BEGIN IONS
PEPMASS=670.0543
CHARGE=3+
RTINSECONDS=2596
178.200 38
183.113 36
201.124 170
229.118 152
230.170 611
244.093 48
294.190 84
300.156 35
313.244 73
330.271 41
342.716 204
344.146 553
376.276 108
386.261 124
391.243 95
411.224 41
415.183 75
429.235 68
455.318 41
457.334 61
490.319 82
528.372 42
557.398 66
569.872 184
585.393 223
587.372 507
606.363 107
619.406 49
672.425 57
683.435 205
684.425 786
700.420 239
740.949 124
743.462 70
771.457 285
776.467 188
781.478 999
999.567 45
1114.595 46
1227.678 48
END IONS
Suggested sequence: IDDIADGAVK[+229.1629]PPPNK[+229.1629]
Chance of being right: 0.99
Modified residues: a TMT 6/10/11-plex tag on K10 and a TMT 6/10/11-plex tag on K15; Molecular formula: C84[13C]8H152N20[15N]2O27; Monoisotopic mass: 2007.1406 Da; Precursor error: +0.2 ppm; Explained intensity: 81%; Bonds covered: 12 of 14; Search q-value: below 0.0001; Organism: Mus musculus; Observed mass: 2007.141 Da
Peak annotations: a2 (201.124), b2 (229.118), cleaved tag (230.170), int(ADG) (244.093), y3^2 (294.190), int(DIA) (300.156), y4^2 (342.716), b3 (344.146), y1 (376.276), y5^2 (391.243), int(DDIA) (415.183), int(K[+229.1629]P) (455.318), int(VK[+229.1629]) (457.334), y2 (490.319), int(AVK[+229.1629]) (528.372), y6^2 (569.872), int(GAVK[+229.1629]) (585.393), y3 (587.372), y7^2 (619.406), y9^2 (683.435), y4 (684.425), y10^2 (740.949), y11^2 (776.467), y5 (781.478), b10 (1227.678)

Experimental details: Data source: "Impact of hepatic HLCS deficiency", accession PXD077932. In terms of species, the sample is from Mus musculus. Experimental condition: run type: fraction series; material: liver; genotype: Hlcs floxed; time: 24 h fasted; tmt mix: eGFP-injected control and iCre-injected Hlcs liver knockout; fraction: 16. Proteolysis was carried out with trypsin. Recorded with HCD fragmentation (instrument: Orbitrap Fusion Lumos).